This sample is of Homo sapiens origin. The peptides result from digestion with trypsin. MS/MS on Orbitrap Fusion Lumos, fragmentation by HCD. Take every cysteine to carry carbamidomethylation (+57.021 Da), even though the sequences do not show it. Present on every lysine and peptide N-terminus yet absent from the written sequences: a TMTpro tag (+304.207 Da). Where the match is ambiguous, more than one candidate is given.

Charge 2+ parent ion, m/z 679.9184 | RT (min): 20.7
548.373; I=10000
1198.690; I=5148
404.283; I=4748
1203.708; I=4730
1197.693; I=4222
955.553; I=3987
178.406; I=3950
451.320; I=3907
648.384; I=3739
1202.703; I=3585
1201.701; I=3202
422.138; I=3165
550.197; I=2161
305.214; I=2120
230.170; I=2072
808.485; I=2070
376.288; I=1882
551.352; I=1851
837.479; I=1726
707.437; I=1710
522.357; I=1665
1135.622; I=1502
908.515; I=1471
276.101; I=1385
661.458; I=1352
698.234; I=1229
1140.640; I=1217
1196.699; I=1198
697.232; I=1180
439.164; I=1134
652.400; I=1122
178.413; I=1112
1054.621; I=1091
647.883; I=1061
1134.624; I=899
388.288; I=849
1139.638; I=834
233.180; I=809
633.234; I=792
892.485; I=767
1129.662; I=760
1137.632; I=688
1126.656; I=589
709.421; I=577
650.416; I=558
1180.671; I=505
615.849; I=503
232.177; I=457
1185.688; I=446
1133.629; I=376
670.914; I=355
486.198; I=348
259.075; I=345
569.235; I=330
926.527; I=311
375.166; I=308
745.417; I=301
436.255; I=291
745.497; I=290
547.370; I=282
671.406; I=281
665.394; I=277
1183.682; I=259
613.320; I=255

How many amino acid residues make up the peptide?
7 amino acid residues.

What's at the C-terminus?
K = lysine.

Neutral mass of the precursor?
1357.822 Da, i.e. (m/z − 1.00728) × 2.

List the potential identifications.
VFTGQAK
Estimated confidence: 0.99

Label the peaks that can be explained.
  305.214 intact tag
  376.288 a1
  404.283 b1
  451.320 y1
  522.357 y2
  551.352 b2
  650.416 y3
  652.400 b3
  670.914 prec-H2O 2+
  671.406 prec-NH3 2+
  707.437 y4
  709.421 b4
  808.485 y5
  837.479 b5
  908.515 b6
  955.553 y6

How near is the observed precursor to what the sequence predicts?
Computed m/z 679.9180, giving +0.6 ppm error.

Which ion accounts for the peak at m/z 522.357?
The peak at m/z 522.357 is assigned to y2, which represents the last 2 residues (AK), charge 1+.

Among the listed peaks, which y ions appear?
y1, y2, y3, y4, y5 and y6.

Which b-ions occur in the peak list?
b1, b2, b3, b4, b5 and b6.